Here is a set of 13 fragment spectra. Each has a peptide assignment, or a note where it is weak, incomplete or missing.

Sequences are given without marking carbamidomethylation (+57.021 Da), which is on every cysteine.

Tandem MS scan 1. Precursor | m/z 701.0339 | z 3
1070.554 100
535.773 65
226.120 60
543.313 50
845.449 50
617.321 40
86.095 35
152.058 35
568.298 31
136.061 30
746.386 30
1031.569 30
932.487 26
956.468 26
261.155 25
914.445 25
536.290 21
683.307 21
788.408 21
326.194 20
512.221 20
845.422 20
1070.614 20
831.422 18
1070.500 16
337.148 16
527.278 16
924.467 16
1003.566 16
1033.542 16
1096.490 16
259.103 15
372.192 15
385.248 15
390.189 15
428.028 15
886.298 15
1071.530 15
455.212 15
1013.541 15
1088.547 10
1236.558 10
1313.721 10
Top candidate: TGLLSSSAASGVPQVENLENK (0.90)
Formula: C88H149N25O34; Theoretical neutral mass: 2100.0699 Da; Error: +4.8 ppm; Intensity explained: 39%; Protein: Argininosuccinate synthase (argG, P0A6E4); Location: 425-445
Peak annotations:
86.095	immonium L/I
261.155	y2
372.192	y3-H2O
385.248	b4
535.773	y9++
617.321	y5
788.408	b9
845.449	y7
914.445	b11-H2O
956.468	y8-NH3
1013.541	b12-H2O
1070.554	y9

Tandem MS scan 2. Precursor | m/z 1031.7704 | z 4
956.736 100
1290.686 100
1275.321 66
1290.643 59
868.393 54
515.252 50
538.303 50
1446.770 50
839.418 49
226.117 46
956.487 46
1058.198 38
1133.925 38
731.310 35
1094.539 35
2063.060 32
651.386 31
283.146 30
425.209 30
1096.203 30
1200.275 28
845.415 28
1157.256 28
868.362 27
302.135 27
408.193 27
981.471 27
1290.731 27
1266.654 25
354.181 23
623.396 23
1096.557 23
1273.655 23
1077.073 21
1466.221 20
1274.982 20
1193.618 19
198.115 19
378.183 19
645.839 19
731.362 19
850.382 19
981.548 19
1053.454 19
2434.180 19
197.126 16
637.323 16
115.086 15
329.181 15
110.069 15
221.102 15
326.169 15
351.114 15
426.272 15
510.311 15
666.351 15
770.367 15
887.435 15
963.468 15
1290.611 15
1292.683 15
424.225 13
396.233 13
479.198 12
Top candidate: SDVPQGAAILGAISGAHHVHQMAEHYGVPVILHTDHCAK (0.90)
Formula: C180H279N55O53S2; Theoretical neutral mass: 4123.0269 Da; Error: +6.2 ppm; Intensity explained: 45%; Protein: Fructose-bisphosphate aldolase class 2 (fbaA, P0AB72); Location: 76-114
Peak annotations:
110.069	immonium H
302.135	b3
329.181	internal-GAIS
354.181	internal-PQGA
378.183	y3
538.303	internal-PQGAAI
637.323	y11-NH3++
645.839	y11++
731.310	y6
839.418	b9
868.362	y7
956.487	y36++++
956.736	y36++++ 13C
981.471	y8
1058.198	y29+++
1094.539	y9
1157.256	y32+++
1193.618	y10
1273.655	y11-NH3
1274.982	y36+++
1275.321	y36+++ 13C
1290.643	y11
1446.770	y13
1466.221	b29++

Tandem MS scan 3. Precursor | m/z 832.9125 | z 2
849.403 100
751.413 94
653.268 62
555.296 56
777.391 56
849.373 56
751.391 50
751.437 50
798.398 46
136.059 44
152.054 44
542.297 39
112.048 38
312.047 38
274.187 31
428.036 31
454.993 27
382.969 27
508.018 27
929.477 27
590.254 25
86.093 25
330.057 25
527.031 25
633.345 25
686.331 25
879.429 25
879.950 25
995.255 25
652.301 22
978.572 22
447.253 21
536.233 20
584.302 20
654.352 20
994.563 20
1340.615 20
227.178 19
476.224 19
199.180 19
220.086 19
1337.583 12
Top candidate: LLTTCNIPVPS[+79.9663]DVR (0.90)
Formula: C68H118N19O25PS; Theoretical neutral mass: 1663.8005 Da; Error: +6.0 ppm; Intensity explained: 28%; Protein: Phosphoglycerate kinase (pgk, Q8XD03); Location: 245-258
Peak annotations:
199.180	a2
227.178	b2
274.187	y2
555.296	y5-H3PO4
653.268	y5
654.352	y6-H3PO4
686.331	b6-NH3
751.413	y7-H3PO4
849.373	y7
1337.583	y11

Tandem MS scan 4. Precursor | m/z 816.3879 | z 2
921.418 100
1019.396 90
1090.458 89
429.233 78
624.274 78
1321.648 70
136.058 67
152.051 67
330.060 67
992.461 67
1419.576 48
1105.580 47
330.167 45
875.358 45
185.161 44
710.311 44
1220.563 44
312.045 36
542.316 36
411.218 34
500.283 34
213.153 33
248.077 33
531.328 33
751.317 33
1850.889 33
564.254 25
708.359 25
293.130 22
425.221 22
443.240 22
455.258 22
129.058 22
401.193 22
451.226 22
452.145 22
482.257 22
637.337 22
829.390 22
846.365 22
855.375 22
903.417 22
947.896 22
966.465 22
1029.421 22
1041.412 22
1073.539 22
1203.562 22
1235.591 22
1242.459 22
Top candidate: VITDIAGSS[+79.9663]AWFER (0.65) or VITDIAGS[+79.9663]SAWFER (0.30)
Positional isomers that this scan does not fully resolve.
Protein: Nicotinamide-nucleotide amidohydrolase PncC (pncC, P0A6G3); Location: 38-51
Peak annotations for the first candidate:
330.167	internal-ITD
411.218	b4-H2O
429.233	b4
451.226	y3
542.316	b5
708.359	y5
710.311	y12++
875.358	y6
921.418	y8-H3PO4
992.461	y9-H3PO4
1019.396	y8
1220.563	y11-H3PO4
1419.576	y12

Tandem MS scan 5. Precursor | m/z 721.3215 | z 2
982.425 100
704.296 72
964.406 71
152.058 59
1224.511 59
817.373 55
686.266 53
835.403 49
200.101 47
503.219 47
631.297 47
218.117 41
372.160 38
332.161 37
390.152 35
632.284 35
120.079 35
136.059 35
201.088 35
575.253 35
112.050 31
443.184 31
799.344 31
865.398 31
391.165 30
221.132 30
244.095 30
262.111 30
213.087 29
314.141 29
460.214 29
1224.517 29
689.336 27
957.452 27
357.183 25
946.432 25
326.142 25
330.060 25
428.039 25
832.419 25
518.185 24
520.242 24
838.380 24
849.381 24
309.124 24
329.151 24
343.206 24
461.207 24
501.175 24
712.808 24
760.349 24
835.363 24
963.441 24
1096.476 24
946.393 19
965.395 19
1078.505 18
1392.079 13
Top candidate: ETTFNELM[+15.9949]NQQA (0.90)
Formula: C59H92N16O24S; Theoretical neutral mass: 1440.6191 Da; Error: +6.5 ppm; Intensity explained: 44%; Protein: Trigger factor (tig, P0A851); Location: 421-432
Peak annotations:
120.079	immonium F
201.088	y2-NH3
213.087	b2-H2O
218.117	y2
314.141	b3-H2O
329.151	y3-NH3
391.165	internal-FNE
443.184	y4-NH3
460.214	y4
461.207	b4-H2O
575.253	b5-H2O
704.296	b6-H2O
712.808	p-NH3++
817.373	b7-H2O
835.403	b7
849.381	y7
946.393	y8-NH3
963.441	y8
964.406	b8-H2O
965.395	b8-NH3
982.425	b8
1096.476	b9
1224.517	b10

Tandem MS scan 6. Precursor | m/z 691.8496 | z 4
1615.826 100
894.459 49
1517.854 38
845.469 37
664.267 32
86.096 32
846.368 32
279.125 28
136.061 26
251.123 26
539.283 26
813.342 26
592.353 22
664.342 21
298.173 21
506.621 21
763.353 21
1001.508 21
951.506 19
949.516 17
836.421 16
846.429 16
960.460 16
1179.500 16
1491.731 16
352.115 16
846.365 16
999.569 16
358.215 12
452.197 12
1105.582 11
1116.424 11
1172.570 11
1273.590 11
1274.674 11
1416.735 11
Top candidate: MFQQEVTITAPNGLHT[+79.9663]RPAAQFVK (0.90)
Formula: C120H191N34O37PS; Theoretical neutral mass: 2763.3568 Da; Error: +4.5 ppm; Intensity explained: 49%; Protein: Phosphocarrier protein HPr (ptsH, P0AA06); Location: 1-24
Peak annotations:
86.096	immonium L/I
251.123	a2
539.283	y14+++
592.353	y5
763.353	b6
845.469	y16-H3PO4++
894.459	y16++
960.460	b8-NH3
999.569	y9-H3PO4
1001.508	y18++
1517.854	y14-H3PO4
1615.826	y14

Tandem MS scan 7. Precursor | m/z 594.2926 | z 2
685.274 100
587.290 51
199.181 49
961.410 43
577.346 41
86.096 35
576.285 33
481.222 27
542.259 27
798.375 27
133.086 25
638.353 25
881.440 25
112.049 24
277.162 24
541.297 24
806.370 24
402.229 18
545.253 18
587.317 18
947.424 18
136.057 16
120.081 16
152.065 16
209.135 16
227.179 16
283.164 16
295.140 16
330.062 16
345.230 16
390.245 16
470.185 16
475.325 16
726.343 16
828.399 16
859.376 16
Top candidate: LIYLGAGTS[+79.9663]GR (0.50) or LIYLGAGT[+79.9663]SGR (0.35)
Positional isomers that this scan does not fully resolve.
Protein: N-acetylmuramic acid 6-phosphate etherase (murQ, Q8XBJ2); Location: 65-75
Peak annotations for the first candidate:
86.096	immonium L/I
199.181	a2
227.179	b2
390.245	b3
587.290	y7-H3PO4
685.274	y7
961.410	y9

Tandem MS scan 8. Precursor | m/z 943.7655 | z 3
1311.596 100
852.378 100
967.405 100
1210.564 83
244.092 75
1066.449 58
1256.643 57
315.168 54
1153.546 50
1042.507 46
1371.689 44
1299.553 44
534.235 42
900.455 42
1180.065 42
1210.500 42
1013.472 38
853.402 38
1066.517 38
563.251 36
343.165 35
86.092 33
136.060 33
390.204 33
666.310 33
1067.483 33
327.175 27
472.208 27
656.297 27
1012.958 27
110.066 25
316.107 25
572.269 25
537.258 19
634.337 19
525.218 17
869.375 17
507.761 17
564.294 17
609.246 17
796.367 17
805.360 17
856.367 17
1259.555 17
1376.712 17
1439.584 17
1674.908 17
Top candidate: DGAVEAEDRVTIDFTGSVDGEEFEGGK (0.90)
Formula: C119H181N31O49; Theoretical neutral mass: 2828.2624 Da; Error: +4.3 ppm; Intensity explained: 47%; Protein: Trigger factor (tig, P0A851); Location: 155-181
Peak annotations:
244.092	b3
315.168	a4
343.165	b4
390.204	y4
472.208	b5
525.218	y10-NH3++
537.258	y5
563.251	b11-H2O++
572.269	b11++
656.297	y13++
666.310	y6
852.378	y8
967.405	y9
1013.472	y19-NH3++
1066.449	y10
1210.500	y12
1311.596	y13

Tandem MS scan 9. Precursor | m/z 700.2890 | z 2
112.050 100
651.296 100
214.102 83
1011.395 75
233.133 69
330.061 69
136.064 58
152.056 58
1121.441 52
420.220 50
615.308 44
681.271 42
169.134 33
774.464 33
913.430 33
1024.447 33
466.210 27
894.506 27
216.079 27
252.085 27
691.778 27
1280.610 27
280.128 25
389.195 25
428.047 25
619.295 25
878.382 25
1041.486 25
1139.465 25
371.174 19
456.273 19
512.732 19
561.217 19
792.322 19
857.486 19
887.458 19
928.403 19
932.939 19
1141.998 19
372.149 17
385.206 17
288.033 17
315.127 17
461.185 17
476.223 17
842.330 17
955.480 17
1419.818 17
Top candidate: M[+15.9949]LQSNEYFS[+79.9663]GK (0.55) or M[+15.9949]LQSNEY[+79.9663]FSGK (0.35)
Positional isomers that this scan does not fully resolve.
Protein: Pyrimidine/purine nucleoside phosphorylase (ppnP, P0C039); Location: 1-11
Peak annotations for the first candidate:
233.133	a2
371.174	b3-H2O
420.220	y4-H3PO4
476.223	b4
561.217	y9-H2O++
651.296	p-H3PO4++
681.271	y5
691.778	p-NH3++
1011.395	y8
1121.441	y9-H2O

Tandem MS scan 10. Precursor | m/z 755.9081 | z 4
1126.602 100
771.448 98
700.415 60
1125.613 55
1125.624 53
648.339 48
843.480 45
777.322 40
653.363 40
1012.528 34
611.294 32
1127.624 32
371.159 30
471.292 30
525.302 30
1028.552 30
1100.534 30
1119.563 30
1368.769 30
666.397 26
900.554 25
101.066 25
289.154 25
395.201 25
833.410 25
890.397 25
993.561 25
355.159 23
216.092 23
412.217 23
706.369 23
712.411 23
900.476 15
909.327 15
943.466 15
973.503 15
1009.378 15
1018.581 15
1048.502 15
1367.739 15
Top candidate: TNPVLQLNLANAYLQGGQPQEAANILNR (0.90)
Formula: C131H214N40O42; Theoretical neutral mass: 3019.5839 Da; Error: +6.4 ppm; Intensity explained: 33%; Protein: Beta-barrel assembly-enhancing protease (bepA, Q8XAD2); Location: 374-401
Peak annotations:
355.159	internal-PQE
412.217	b4
525.302	b5
653.363	b6
700.415	y6
771.448	y7
900.476	y8
993.561	b9
1028.552	y9
1119.563	y21-NH3++
1125.613	y10

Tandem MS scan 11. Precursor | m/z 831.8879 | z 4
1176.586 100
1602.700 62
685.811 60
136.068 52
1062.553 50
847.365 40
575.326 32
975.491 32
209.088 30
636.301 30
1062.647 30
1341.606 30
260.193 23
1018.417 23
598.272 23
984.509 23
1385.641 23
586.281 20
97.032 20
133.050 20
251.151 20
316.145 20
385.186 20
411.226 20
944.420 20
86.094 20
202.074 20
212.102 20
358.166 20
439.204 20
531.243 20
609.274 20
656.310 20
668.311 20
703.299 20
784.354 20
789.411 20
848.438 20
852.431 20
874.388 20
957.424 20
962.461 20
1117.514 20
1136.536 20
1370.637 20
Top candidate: HM[+15.9949]VFHPNEQYAYCVNELNSSVDVWELK (0.90)
Formula: C148H214N38O46S2; Theoretical neutral mass: 3323.5016 Da; Error: +6.3 ppm; Intensity explained: 35%; Protein: 6-phosphogluconolactonase (pgl, Q8X926); Location: 180-206
Peak annotations:
86.094	immonium L/I
260.193	y2
531.243	b4
575.326	y4
598.272	b14+++
668.311	b5
685.811	b11++
789.411	y6
847.365	b13++
1018.417	b16++
1062.553	y9
1176.586	y10

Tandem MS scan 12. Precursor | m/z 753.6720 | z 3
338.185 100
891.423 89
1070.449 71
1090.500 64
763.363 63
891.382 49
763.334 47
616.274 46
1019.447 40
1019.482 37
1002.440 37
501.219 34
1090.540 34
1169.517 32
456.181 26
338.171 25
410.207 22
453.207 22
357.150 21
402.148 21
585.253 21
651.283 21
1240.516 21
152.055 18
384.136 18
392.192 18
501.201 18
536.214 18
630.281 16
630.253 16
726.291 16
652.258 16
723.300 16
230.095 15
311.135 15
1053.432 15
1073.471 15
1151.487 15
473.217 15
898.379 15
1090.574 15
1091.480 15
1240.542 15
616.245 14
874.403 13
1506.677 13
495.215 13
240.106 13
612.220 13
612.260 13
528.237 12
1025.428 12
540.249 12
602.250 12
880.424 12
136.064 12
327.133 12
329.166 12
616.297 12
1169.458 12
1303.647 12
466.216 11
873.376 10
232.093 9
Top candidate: SGPCVEGGPDNVAQQFYDYR (0.99)
Formula: C97H139N27O34S; Theoretical neutral mass: 2257.9698 Da; Error: +10.8 ppm; Intensity explained: 39%; Protein: Uncharacterized lipoprotein YbjP (ybjP, P75818); Location: 33-52
Peak annotations:
338.185	y2
384.136	b4-H2O
402.148	b4
453.207	y3
473.217	a5
501.219	b5
616.274	y4
630.253	b6
726.291	b8-H2O
763.334	y5
873.376	y6-H2O
891.382	y6
1002.440	y7-NH3
1019.447	y7
1073.471	y8-NH3
1090.500	y8
1151.487	b12-H2O
1240.516	b13

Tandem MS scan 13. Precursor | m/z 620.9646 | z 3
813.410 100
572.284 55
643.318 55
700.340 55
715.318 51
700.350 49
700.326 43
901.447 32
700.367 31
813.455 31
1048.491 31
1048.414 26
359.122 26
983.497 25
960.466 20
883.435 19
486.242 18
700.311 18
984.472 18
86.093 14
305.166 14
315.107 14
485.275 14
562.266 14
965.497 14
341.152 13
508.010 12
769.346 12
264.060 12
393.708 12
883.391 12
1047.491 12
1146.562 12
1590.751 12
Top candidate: DKNDEIVSM[+15.9949]LGASYFR (0.90)
Formula: C80H125N21O28S; Theoretical neutral mass: 1859.8724 Da; Error: -0.2 ppm; Intensity explained: 49%; Protein: Glucans biosynthesis protein G (mdoG, P67556); Location: 143-158
Peak annotations:
305.166	y2-NH3
341.152	b3-NH3
359.122	internal-NDE
572.284	y4
643.318	y5
700.340	y6
715.318	b6
813.410	y7
960.466	y8
983.497	y9-CH4SO
1047.491	y9
1146.562	y10

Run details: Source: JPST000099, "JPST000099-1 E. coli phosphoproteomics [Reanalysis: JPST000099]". The sample is from Escherichia coli. Protease used: trypsin. Mass spectrometer: TripleTOF 5600.